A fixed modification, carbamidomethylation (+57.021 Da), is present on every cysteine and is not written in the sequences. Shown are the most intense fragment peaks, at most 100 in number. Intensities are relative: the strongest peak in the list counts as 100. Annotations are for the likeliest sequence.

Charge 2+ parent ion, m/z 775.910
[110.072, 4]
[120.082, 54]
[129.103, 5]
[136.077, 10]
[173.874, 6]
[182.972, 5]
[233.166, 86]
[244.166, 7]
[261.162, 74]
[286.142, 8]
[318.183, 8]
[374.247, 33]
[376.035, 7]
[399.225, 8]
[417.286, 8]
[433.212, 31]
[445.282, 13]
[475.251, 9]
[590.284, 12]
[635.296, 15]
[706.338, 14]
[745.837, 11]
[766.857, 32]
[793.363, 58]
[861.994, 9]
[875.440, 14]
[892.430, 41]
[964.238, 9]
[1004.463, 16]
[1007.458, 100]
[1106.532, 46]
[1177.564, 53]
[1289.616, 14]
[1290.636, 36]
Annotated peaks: [(635.30, "y5"), (706.34, "y6"), (793.36, "y7"), (892.43, "y8"), (1007.46, "y9"), (1106.53, "y10"), (1177.56, "y11"), (1290.64, "y12"), (261.16, "b2"), (374.25, "b3"), (445.28, "b4"), (233.17, "a2"), (417.29, "a4"), (286.14, "AVD internal"), (399.23, "LAVD internal"), (120.08, "immonium F")]
Candidates:
  FLLAVDVSASMNQR (confidence 99%)
Monoisotopic mass: 1549.7923 Da; Share of listed intensity explained: 76%; Backbone bonds with an ion: 8 of 13; Protein: RNA-binding protein RO60 (RO60, P10155); Location: 371-384; Taxon: Homo sapiens; Precursor neutral mass: 1549.805 Da

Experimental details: Species sampled: Homo sapiens. For digestion, trypsin was used. Fragmentation: HCD.